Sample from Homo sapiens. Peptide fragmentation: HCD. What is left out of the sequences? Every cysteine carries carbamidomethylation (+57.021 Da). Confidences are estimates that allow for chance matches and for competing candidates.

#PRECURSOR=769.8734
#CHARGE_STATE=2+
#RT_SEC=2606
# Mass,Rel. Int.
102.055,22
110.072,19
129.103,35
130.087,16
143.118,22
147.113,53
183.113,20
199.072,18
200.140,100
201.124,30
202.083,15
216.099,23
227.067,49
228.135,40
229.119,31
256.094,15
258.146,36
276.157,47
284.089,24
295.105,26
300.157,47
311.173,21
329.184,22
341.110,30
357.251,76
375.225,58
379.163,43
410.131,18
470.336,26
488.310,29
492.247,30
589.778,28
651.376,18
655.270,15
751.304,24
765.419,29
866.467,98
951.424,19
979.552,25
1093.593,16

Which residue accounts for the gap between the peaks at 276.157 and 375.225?
Gap 99.068: valine (V), residue mass 99.068.

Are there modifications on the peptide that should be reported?
No, none to report.

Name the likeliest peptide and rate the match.
EDGGSNITNYIVEK
Assignment confidence: high, 99%

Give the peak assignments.
102.055 a1, 129.103 y1-H2O, 130.087 y1-NH3, 147.113 y1, 200.140 NI-CO internal, 201.124 VE-CO internal, 202.083 SN internal, 216.099 TN internal, 227.067 b2-H2O, 228.135 NI internal, 229.119 VE internal, 258.146 y2-H2O, 276.157 y2, 284.089 b3-H2O, 311.173 NIT-H2O internal, 329.184 NIT internal, 341.110 b4-H2O, 375.225 y3, 379.163 TNY internal, 488.310 y4, 492.247 ITNY internal, 651.376 y5, 655.270 b7-H2O, 765.419 y6, 866.467 y7, 979.552 y8, 1093.593 y9

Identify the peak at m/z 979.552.
You are looking at y8 at m/z 979.552, which corresponds to the last 8 residues (ITNYIVEK), charge 1+.